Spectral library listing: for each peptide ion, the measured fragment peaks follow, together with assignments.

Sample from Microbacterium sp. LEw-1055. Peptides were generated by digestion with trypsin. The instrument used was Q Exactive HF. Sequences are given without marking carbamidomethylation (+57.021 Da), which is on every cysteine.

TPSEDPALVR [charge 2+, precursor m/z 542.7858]
(84.045, 4) immonium E-H2O;(86.097, 16) immonium L/I;(112.087, 4) immonium R-NH3;(153.102, 4);(157.097, 8) int(PS-CO);
(171.112, 37) a(2)+;(175.119, 30) y(1)+;(185.092, 16) int(PS);(199.108, 22) b(2)+;(213.084, 4);
(274.187, 6) y(2)+;(282.180, 4) int(PAL);(555.362, 100) y(5)+;(670.390, 7) y(6)+;(886.460, 23) y(8)+;
(887.452, 5)
Confidence: secure

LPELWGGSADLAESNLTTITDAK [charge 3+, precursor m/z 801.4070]
(183.076, 17) int(AE-H2O);(187.071, 14) int(AD);(187.144, 14) int(LT-CO);(199.107, 14) int(PE-CO);(200.140, 20) y(2)-H2O+;
(201.087, 61) int(AE);(202.083, 16) int(SN);(215.138, 16) int(LT);(217.082, 13) int(ES);(218.149, 84) y(2)+;
(227.103, 27) int(PE);(315.165, 16) y(3)-H2O+;(333.177, 18) y(3)+;(340.187, 78) b(3)+;(388.148, 18);
(434.225, 81) y(4)+;(453.272, 43) b(4)+;(456.296, 15);(639.353, 26) b(5)+;(648.359, 50) y(6)+;
(749.403, 97) y(7)+;(862.488, 17) y(8)+;(1026.490, 100) b(10)+;(1063.557, 17) y(10)+;(1066.819, 14)
Confidence: secure

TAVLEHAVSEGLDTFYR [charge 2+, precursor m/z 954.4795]
(145.097, 12) a(2)+;(173.092, 82) b(2)+;(175.119, 23) y(1)+;(209.104, 20) int(HA);(215.539, 11);
(227.140, 16);(272.161, 100) b(3)+;(302.659, 15);(586.298, 60) y(4)+;(651.344, 17) b(6)+;
(871.428, 23) y(7)+;(1087.492, 37) y(9)+;(1088.508, 16);(1186.570, 51) y(10)+;(1257.596, 46) y(11)+;
(1258.618, 23);(1394.678, 15) y(12)+
Confidence: secure

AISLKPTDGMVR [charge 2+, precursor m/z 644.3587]
(110.071, 3);(129.102, 100);(157.134, 39) a(2)+;(173.128, 10) int(IS-CO);(175.118, 16) y(1)+;
(185.128, 28) b(2)+;(200.138, 3);(201.122, 2) int(IS);(213.268, 6);(242.186, 7) int(LK);
(254.150, 25) b(3)-H2O+;(257.158, 3) y(2)-NH3+;(272.160, 28) b(3)+;(339.238, 2) int(LKP);(367.232, 2) b(4)-H2O+;
(372.537, 2);(462.248, 22) y(4)+;(678.318, 2) y(6)+;(758.356, 3) y(7)-NH3+;(775.377, 68) y(7)+;
(903.475, 11) y(8)+;(904.466, 3);(1016.552, 2) y(9)+;(1103.582, 7) y(10)+
Confidence: secure